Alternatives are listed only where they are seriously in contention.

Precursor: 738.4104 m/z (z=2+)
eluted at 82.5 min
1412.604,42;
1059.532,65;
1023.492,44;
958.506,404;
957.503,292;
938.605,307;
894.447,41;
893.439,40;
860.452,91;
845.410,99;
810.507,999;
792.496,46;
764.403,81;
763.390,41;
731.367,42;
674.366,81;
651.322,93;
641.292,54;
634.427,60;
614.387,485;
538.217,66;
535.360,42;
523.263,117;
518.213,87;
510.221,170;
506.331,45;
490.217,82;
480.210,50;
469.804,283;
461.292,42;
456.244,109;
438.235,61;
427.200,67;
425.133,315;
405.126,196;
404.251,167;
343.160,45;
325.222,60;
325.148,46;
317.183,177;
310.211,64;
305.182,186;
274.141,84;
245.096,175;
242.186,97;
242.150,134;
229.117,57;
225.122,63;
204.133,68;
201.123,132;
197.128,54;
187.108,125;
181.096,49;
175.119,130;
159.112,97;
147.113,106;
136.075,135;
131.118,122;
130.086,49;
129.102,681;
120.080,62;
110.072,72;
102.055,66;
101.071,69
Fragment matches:
129.10: y1-H2O
130.09: y1-NH3
147.11: y1
159.11: a2
187.11: b2
197.13: int PV
242.19: int LK
274.14: b3
305.18: y3
310.21: int VPI
325.22: int KPV
404.25: y4
425.13: b4
461.29: y9-NH3++
469.80: y9++
480.21: int SC(triox)LK
506.33: int PVPIV
510.22: a5
538.22: b5
614.39: y6
792.50: y8-H2O
810.51: y8
845.41: b8-NH3
938.61: y9
Proposed peptide: SVSC(triox)LKPVPIVGTK, 0.90
Modified residues: trioxidation on C4; Elemental formula: C64H114N16O21S; Intensity explained: 55%; From protein: Saccharopine dehydrogenase-like oxidoreductase (Sccpdh, Q8R127); Organism: Mus musculus; Residues whose order the peaks leave open: S1-V2, P7-V8, P9-I10, G12-T13

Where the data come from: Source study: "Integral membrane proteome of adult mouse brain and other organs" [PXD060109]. This one is from Mus musculus. The sample: genotype: wild type; material: forebrain; extract: integral membrane fraction (carbonate-extracted); time: adult. Digestion protease: trypsin.